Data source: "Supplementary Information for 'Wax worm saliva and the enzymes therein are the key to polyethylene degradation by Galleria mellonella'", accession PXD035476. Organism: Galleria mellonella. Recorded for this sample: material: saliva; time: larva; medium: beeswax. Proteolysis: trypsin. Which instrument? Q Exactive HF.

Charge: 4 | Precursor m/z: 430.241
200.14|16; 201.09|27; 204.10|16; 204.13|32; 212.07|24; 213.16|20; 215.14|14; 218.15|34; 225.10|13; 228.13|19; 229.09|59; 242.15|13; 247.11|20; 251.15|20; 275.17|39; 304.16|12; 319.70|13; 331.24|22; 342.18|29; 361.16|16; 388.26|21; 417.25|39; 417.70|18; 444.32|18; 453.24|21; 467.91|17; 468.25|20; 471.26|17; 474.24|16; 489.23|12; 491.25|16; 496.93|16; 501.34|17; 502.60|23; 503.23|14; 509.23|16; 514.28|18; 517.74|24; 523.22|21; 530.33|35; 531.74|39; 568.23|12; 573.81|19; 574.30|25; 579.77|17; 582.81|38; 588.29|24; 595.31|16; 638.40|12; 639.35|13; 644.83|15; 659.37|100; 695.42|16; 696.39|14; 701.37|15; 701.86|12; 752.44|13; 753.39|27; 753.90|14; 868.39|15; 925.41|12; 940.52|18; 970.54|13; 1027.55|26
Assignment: VINNLHSSTGGHLIAK(cam), probability 40%; or VINNLHSSTGGH(cam)LIAK, probability 30%
Matched peaks, taking the likeliest candidate:
y1: 204.13
b2: 213.16
y2: 275.17
y5^2+: 319.70
internal INN: 342.18
y3: 388.26
y4: 501.34
y14^3+: 502.60
y10^2+: 514.28
y11-18^2+: 573.81
y11-17^2+: 574.30
y11^2+: 582.81
y5: 638.40
y12^2+: 639.35
y6: 695.42
y7: 752.44
y14^2+: 753.39
y9: 940.52
y10: 1027.55